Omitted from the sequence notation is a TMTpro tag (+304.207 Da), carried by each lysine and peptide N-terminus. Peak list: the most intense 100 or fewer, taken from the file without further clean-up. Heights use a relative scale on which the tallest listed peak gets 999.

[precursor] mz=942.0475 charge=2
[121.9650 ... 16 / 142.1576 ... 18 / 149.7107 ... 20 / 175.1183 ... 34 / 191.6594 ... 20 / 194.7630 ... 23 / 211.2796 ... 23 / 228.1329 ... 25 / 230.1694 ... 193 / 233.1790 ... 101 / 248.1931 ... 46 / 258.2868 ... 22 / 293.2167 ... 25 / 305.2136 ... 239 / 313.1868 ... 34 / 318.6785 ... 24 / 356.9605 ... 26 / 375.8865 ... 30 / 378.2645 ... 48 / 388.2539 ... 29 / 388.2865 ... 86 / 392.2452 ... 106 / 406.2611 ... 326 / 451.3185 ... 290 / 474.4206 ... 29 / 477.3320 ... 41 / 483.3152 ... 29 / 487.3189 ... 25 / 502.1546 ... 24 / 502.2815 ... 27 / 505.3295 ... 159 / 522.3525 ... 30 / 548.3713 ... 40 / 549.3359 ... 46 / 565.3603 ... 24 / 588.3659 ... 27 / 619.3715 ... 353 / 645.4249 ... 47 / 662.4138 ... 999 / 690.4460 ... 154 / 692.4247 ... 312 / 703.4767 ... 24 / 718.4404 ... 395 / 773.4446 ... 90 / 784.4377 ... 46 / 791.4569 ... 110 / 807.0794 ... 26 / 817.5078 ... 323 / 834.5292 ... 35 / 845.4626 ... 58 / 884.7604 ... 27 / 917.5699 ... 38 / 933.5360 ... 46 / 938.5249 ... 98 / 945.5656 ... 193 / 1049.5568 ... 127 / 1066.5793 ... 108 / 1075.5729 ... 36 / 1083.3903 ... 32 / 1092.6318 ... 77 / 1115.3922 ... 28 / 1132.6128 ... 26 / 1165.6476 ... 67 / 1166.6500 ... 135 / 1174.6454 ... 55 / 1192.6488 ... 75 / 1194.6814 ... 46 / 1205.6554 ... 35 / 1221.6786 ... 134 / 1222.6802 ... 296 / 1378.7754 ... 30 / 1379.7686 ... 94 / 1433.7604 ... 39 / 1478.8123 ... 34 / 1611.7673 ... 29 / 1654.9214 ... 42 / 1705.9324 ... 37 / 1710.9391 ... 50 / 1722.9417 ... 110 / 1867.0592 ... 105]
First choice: TVNVVQFEPNK (confident)
Mods: only the fixed ones
Molecular formula: C73[13C]14H141N17[15N]4O24
Theoretical neutral mass: 1882.0809 Da
Precursor mass error: -0.3 ppm
Bond coverage: 10 of 10
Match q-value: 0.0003
Protein match: Glycine--tRNA ligase (Gars1, Q9CZD3)
Taxon: Mus musculus
Stretches of unproven order: none
Marked peaks:
228.1329 int(VQ)
305.2136 tag ion
313.1868 int(VNV)
378.2645 a1
406.2611 b1
451.3185 y1
477.3320 a2
487.3189 b2-H2O
505.3295 b2
565.3603 y2
619.3715 b3
662.4138 y3
690.4460 a4
718.4404 b4
773.4446 y4-H2O
791.4569 y4
817.5078 b5
917.5699 a6
933.5360 p-NH3++
938.5249 y5
945.5656 b6
1049.5568 y6-NH3
1066.5793 y6
1092.6318 b7
1165.6476 y7
1221.6786 b8

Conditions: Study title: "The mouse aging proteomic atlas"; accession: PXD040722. Source species: Mus musculus. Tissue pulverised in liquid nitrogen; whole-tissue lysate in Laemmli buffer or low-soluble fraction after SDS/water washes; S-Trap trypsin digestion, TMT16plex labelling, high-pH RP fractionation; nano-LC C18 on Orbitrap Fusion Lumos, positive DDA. Recorded for this sample: strain: C57BL/6J; genotype: wild type; mixed in run: ages 6, 15, 24 and 30 months. Digestion of the proteins employed trypsin. Instrument for these spectra: Orbitrap Fusion Lumos.